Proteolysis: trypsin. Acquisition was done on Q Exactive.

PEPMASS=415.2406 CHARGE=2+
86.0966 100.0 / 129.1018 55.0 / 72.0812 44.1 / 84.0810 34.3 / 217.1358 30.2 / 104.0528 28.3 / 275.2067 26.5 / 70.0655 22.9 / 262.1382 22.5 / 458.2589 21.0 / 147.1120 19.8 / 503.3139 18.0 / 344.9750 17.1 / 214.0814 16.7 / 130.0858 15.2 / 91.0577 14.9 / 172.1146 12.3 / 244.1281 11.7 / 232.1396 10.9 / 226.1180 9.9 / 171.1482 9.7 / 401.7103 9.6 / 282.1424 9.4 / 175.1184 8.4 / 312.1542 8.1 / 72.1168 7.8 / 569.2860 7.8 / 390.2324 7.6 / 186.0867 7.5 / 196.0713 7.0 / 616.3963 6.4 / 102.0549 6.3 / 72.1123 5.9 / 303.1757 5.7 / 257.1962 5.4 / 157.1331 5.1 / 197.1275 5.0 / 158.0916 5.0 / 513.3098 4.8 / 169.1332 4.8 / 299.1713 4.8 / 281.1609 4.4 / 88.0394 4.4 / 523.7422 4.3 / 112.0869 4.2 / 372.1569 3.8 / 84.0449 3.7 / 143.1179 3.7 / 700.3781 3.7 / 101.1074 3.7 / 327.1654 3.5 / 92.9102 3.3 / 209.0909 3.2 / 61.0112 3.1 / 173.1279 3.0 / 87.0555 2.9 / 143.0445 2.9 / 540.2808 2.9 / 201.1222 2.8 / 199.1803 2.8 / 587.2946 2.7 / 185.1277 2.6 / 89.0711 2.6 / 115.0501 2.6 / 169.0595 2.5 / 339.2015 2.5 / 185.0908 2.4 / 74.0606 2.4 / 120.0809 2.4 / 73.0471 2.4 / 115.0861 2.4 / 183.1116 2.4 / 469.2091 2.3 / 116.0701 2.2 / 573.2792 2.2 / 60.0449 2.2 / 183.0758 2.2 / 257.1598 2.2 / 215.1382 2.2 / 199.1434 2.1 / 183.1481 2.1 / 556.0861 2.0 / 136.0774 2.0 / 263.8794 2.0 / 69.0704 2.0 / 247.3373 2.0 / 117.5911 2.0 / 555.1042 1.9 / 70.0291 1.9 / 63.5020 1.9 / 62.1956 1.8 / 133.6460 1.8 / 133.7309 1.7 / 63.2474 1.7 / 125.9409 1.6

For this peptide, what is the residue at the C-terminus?
Lysine, written K.

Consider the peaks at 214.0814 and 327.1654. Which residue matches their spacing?
Measured gap 113.0840 versus residue mass 113.0841: a match to leucine or isoleucine (L/I).

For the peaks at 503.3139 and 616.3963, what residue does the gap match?
Peak-to-peak difference 113.0824; matches leucine or isoleucine (L/I), residue mass 113.0841.

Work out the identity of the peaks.
imm K-NH3 (84.0810) | imm L/I (86.0966) | imm N (87.0555) | imm D (88.0394) | imm K (101.1074) | a1 (115.0501) | y1-H2O (129.1018) | y1-NH3 (130.0858) | b1 (143.0445) | y1 (147.1120) | a2 (186.0867) | b2-H2O (196.0713) | b2 (214.0814) | y2-H2O (257.1962) | y2 (275.2067) | a3 (299.1713) | b3 (327.1654) | y3 (390.2324) | y4 (503.3139) | y5 (616.3963)

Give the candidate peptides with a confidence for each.
[+27.9949]-NAILDKK
Posterior probability: 85%
Next best: something else [15%]

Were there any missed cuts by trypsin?
The chain stayed uncut after K6, which makes 1.

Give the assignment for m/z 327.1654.
mz=327.1654; ion=b3; description=the first 3 residues (NAI), charge 1+

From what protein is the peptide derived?
Chaperonin GroEL (groEL, A0A0K2G9S5), residues 36 to 42.

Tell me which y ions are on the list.
y1, y2, y3, y4 and y5.